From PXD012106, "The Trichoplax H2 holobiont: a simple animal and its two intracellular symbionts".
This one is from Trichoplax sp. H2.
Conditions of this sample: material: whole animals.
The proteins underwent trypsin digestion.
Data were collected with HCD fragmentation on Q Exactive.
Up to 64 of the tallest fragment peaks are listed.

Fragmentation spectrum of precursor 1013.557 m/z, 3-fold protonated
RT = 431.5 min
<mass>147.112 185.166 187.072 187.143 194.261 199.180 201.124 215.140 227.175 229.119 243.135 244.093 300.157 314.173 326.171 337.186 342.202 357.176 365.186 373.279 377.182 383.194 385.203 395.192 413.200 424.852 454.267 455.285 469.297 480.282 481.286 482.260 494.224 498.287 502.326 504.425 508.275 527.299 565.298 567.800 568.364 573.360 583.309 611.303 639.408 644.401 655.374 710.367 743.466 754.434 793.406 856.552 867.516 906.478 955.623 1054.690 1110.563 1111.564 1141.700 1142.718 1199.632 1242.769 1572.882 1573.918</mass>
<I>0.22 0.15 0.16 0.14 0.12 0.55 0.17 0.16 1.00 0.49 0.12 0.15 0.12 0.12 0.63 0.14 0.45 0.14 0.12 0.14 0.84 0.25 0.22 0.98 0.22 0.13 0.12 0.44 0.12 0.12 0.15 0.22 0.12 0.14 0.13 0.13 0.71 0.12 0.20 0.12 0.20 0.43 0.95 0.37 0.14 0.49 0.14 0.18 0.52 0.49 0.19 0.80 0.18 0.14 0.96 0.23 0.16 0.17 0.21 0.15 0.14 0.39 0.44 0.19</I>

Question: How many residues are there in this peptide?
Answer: 29 amino acid residues.

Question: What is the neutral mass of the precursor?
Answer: Using (m/z − 1.00728) × 3, the mass is 3037.649 Da.

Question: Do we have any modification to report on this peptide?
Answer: No, nothing to report.

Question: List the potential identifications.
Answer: {"ILVELADLQDQEVGDGTTSVVIVAAELLK": "firm, 99%"}

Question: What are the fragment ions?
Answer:
m/z 147.112: y1
m/z 187.072: int(AD)
m/z 187.143: y3^2
m/z 199.180: a2
m/z 201.124: int(VE-28)
m/z 215.140: int(EL-28)
m/z 227.175: b2
m/z 229.119: int(VE)
m/z 243.135: int(EL)
m/z 244.093: int(QD)
m/z 300.157: int(LAD)
m/z 314.173: int(ELA)
m/z 342.202: int(LVE)
m/z 357.176: int(DLQ)
m/z 373.279: y3
m/z 455.285: b4
m/z 502.326: y4
m/z 568.364: b5
m/z 573.360: y5
m/z 639.408: b6
m/z 644.401: y6
m/z 743.466: y7
m/z 754.434: b7
m/z 856.552: y8
m/z 867.516: b8
m/z 955.623: y9
m/z 1054.690: y10
m/z 1141.700: y11
m/z 1242.769: y12
m/z 1572.882: y16

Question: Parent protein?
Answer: T-complex protein 1 subunit alpha (TRIADDRAFT_63350, B3S2A0, Trichoplax adhaerens), residues 77 to 105.